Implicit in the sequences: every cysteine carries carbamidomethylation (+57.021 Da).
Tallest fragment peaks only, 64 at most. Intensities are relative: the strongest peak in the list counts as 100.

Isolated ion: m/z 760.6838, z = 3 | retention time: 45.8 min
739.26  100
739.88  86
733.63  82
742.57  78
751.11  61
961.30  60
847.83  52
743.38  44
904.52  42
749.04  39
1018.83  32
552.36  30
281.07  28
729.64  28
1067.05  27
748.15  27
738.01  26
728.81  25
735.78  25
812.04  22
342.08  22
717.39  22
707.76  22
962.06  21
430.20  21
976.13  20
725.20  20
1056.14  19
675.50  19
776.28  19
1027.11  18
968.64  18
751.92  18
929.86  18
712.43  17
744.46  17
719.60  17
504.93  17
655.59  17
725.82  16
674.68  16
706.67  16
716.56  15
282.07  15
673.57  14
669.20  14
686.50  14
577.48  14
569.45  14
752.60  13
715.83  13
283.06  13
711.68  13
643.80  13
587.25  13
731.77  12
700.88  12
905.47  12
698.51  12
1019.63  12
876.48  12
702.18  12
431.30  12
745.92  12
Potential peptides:
1) M[+15.9949]PDLNAADVEAAMRM[+15.9949]VEGTAR, about even, 55%
2) M[+15.9949]PDLNAADVEAAM[+15.9949]RMVEGTAR, about even, 45%
From protein: Large ribosomal subunit protein uL11 (rplK, Q06796)
Residues: 113-133
Organism: Bacillus subtilis
Neutral mass: 2279.030 Da
Fragment annotation (best match):
739.26  100 <unknown>
739.88  86 <unknown>
733.63  82 <unknown>
742.57  78 <b14-18^2+>
751.11  61 <b14^2+>
961.30  60 <y18^2+>
847.83  52 <y16^2+>
743.38  44 <unknown>
904.52  42 <y17^2+>
749.04  39 <unknown>
1018.83  32 <y19^2+>
552.36  30 <unknown>
281.07  28 <unknown>
729.64  28 <unknown>
1067.05  27 <y20^2+>
748.15  27 <unknown>
738.01  26 <unknown>
728.81  25 <unknown>
735.78  25 <unknown>
812.04  22 <y15^2+>
342.08  22 <b3-18>
717.39  22 <unknown>
707.76  22 <unknown>
962.06  21 <unknown>
430.20  21 <unknown>
976.13  20 <unknown>
725.20  20 <unknown>
1056.14  19 <unknown>
675.50  19 <unknown>
776.28  19 <y14^2+>
1027.11  18 <unknown>
968.64  18 <unknown>
751.92  18 <unknown>
929.86  18 <unknown>
712.43  17 <unknown>
744.46  17 <unknown>
719.60  17 <unknown>
504.93  17 <unknown>
655.59  17 <unknown>
725.82  16 <unknown>
674.68  16 <unknown>
706.67  16 <unknown>
716.56  15 <unknown>
282.07  15 <unknown>
673.57  14 <unknown>
669.20  14 <unknown>
686.50  14 <unknown>
577.48  14 <unknown>
569.45  14 <y10^2+>
752.60  13 <unknown>
715.83  13 <unknown>
283.06  13 <unknown>
711.68  13 <unknown>
643.80  13 <unknown>
587.25  13 <b5>
731.77  12 <unknown>
700.88  12 <unknown>
905.47  12 <unknown>
698.51  12 <unknown>
1019.63  12 <unknown>
876.48  12 <unknown>
702.18  12 <unknown>
431.30  12 <unknown>
745.92  12 <unknown>

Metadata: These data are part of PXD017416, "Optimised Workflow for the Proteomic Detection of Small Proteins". Species sampled: Bacillus subtilis subsp. subtilis str. 168. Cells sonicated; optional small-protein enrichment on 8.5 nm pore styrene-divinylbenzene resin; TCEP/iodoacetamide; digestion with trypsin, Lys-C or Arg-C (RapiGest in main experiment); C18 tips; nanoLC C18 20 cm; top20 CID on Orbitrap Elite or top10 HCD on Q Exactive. Experimental condition: strain: 168 trp+; material: cells (intracellular proteins); extract: Lys-C digest; method: LTQ Orbitrap Elite, CID. Protein cleavage by trypsin. The experiment used CID for fragmentation. Low-resolution MS/MS; allow 0.5 m/z on fragment masses.